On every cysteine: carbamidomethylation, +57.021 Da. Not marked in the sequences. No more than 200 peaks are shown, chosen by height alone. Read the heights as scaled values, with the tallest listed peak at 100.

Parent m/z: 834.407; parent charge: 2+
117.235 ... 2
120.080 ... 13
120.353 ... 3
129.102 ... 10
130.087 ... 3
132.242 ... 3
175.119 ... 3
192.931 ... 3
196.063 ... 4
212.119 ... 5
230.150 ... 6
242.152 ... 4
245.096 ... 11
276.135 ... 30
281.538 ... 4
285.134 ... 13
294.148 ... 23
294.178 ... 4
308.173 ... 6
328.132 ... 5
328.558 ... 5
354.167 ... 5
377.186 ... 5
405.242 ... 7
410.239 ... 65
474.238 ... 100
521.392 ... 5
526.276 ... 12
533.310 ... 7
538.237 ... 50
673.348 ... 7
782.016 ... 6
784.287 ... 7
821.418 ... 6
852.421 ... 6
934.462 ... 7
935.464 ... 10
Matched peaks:
F immonium 120.080
y1-H2O 129.102
y1-NH3 130.087
y2-CH4SO 230.150
internal AGL 242.152
b3 276.135
y2 294.148
internal GLH 308.173
y3-CH4SO 377.186
y4-CH4SO 474.238
b5 526.276
y4 538.237
b6 673.348
b8 934.462
First choice: FAGLHFFNPVPM(ox)M(ox)K
Confidence: highly likely
Modified residues: oxidation on M12 and oxidation on M13
Formula: C79H114N18O18S2
Theoretical neutral mass: 1666.8000 Da
Matched intensity: 59%
Bond coverage: 6 of 13
Order not shown by the fragments: F1-G3, L4-H5, F7-N8, P9-V10, P11-M12, M13-K14

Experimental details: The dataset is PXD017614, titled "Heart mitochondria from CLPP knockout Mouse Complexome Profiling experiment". Sample origin: Mus musculus. Experimental condition: material: heart mitochondria; extract: digitonin, BN-PAGE gel slices. Proteolytic enzyme: trypsin. The instrument used was Q Exactive. Charge deconvolution was applied to those fragments whose charge was readable.